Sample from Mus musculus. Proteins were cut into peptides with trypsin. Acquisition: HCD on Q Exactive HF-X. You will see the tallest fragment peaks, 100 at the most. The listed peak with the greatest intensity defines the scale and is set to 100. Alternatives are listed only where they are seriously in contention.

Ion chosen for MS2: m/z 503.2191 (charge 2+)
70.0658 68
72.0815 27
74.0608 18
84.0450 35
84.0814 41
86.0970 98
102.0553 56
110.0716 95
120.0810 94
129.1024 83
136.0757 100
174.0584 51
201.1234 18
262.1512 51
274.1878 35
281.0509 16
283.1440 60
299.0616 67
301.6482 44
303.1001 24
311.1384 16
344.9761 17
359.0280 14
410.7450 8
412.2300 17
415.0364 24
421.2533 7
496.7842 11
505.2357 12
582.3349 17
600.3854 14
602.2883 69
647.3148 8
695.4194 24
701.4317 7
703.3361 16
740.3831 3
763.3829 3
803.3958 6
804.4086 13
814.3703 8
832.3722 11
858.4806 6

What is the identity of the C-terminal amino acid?
R, arginine.

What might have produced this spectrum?
[+42.0106]-METPQDSR
Probability: 0.99

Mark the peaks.
70.0658 (P immonium) | 74.0608 (T immonium) | 84.0450 (E-H2O immonium) | 102.0553 (E immonium) | 174.0584 (b(1)) | 262.1512 (y(2)) | 301.6482 (y(5)^2+) | 303.1001 (b(2)) | 505.2357 (y(4)) | 602.2883 (y(5)) | 703.3361 (y(6)) | 814.3703 (y(7)-H2O) | 832.3722 (y(7))

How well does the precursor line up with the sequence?
The theoretical m/z is 503.2189, which gives an error of +0.3 ppm.

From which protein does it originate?
Homeobox protein GPBOX (Rhox9, Q9EQM5), residues 1 to 8; number of other genes with the same peptide: 1.

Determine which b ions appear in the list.
b1 and b2.

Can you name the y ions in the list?
y2, y4, y5, y6 and y7.